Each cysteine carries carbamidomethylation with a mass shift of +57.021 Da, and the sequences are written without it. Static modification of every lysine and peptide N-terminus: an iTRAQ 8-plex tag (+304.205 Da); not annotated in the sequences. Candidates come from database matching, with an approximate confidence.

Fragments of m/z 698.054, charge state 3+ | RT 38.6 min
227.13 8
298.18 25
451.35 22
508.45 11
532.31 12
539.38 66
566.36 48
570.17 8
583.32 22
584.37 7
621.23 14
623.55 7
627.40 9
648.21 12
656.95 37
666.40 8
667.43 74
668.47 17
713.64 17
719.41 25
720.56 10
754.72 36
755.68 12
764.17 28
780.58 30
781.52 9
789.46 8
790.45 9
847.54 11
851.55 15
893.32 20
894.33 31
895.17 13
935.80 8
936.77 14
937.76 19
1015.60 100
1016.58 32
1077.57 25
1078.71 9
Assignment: NISNGGPAPEAITDK
Confidence: secure, 99%
PTMs: only the fixed ones; Molecular formula: C76[13C]14H150N24[15N]2O30; Monoisotopic mass: 2091.1422 Da; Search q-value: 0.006; From protein: Phosphoglucomutase-1 (Pgm1, P38652)
Fragment ions: 451.35: y(1), 508.45: b(8)^2, 532.31: b(2), 539.38: y(7)^2, 566.36: y(2), 621.23: b(10)^2, 623.55: y(9)^2, 656.95: b(11)^2, 667.43: y(3), 668.47: y(3) M+1, 713.64: b(12)^2, 764.17: b(13)^2, 780.58: y(4), 781.52: y(4) M+1, 790.45: b(5), 847.54: b(6), 851.55: y(5), 1015.60: b(8), 1016.58: b(8) M+1, 1077.57: y(7), 1078.71: y(7) M+1

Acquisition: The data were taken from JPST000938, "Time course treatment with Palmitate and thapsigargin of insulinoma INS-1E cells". This sample is of Rattus rattus origin. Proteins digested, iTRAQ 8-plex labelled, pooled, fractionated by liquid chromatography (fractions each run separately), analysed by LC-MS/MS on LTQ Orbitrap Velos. Conditions of this sample: material: INS-1E insulinoma cells; strain: INS-1E. Digestion enzyme: trypsin. Tandem mass spectra were obtained on LTQ Orbitrap Velos by means of CID fragmentation. MS2 resolution: low (0.5 m/z tolerance).